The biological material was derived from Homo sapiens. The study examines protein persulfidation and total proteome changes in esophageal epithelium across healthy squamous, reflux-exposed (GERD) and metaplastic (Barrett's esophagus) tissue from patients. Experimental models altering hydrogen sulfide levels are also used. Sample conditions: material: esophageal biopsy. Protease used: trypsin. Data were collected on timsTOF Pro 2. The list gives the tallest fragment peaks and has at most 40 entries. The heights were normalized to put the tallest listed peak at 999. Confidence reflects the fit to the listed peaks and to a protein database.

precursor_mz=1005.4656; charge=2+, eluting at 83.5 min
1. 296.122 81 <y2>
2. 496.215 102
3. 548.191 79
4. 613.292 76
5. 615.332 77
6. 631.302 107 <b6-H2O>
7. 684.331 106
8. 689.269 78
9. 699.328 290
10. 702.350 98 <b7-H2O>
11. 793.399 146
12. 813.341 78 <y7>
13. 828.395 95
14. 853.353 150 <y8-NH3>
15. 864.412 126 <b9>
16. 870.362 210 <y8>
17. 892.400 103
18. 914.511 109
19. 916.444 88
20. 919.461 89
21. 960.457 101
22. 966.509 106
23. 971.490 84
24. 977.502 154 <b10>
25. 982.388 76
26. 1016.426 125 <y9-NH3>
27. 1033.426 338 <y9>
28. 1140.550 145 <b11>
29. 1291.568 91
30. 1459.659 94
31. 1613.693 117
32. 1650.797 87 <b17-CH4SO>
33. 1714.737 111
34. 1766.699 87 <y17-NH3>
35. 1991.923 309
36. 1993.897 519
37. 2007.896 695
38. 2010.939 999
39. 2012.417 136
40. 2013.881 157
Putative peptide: IIM[+15.9949]TSSASGIYGNFGQANY - 90%
Mods: oxidation on M3 | Formula: C88H132N22O30S | Theoretical neutral mass: 2008.9200 Da | Precursor mass error: -1.7 ppm | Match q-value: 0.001 | Species: Homo sapiens | Measured neutral mass: 2008.917 Da | Termini: one end was not made by the enzyme